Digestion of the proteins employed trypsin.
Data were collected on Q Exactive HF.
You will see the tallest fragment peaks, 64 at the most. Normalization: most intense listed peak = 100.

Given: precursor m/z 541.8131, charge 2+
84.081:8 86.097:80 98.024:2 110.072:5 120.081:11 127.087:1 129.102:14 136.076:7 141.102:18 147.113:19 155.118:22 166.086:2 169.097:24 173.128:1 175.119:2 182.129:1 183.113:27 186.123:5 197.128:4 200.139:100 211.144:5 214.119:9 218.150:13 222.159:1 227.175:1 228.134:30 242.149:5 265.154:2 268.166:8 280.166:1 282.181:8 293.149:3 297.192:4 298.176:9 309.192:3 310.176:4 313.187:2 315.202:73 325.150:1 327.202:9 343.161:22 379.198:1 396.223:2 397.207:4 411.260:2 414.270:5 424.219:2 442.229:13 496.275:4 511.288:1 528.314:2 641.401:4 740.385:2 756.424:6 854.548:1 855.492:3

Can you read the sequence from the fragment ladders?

The precursor at m/z 541.8131 with charge 2+ has a neutral mass of 1081.612 Da.

The y series is read from the C-terminus and starts from water plus a proton (19.018):
y1 147.113: +128.095 = K
y2 218.150: +71.037 = A
y3 315.202: +97.052 = P
y4 414.270: +99.068 = V
y5 528.314: +114.044 = N
y6 641.401: +113.087 = L/I
y7 756.424: +115.023 = D
y8 855.492: +99.068 = V
The last y ion falls 227.13 short of MH+, which corresponds to a gap that fits A + R, or L/I + N, or Q + V (order open)

b ladder, starting at 1.007 for a proton, read from the N-terminus:
b2 228.134: +227.127 = a gap that fits A + R, or L/I + N, or Q + V (order open)
b3 327.202: +99.068 = V
b4 442.229: +115.027 = D

These singly charged ions give only part of the sequence: [gap 227.127]VDLNVPAK. Read L as L or I.

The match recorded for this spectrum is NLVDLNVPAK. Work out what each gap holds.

The gap of 227.127 is NL, calculated 227.127.
The peptide's calculated mass is 1081.613 Da.

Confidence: 99%
Matched peaks: 84.081 K-NH3 immonium, 86.097 L/I immonium, 129.102 y(1)-H2O, 141.102 int(PA-CO), 147.113 y(1), 169.097 int(PA), 186.123 int(NV-CO), 197.128 int(VP), 200.139 a(2), 214.119 int(NV), 218.150 y(2), 228.134 b(2), 268.166 int(VPA), 297.192 y(3)-H2O, 298.176 y(3)-NH3, 309.192 b(3)-H2O, 310.176 b(3)-NH3, 315.202 y(3), 327.202 b(3), 343.161 int(DLN), 414.270 y(4), 424.219 b(4)-H2O, 442.229 b(4), 511.288 y(5)-NH3, 528.314 y(5), 641.401 y(6), 756.424 y(7), 855.492 y(8)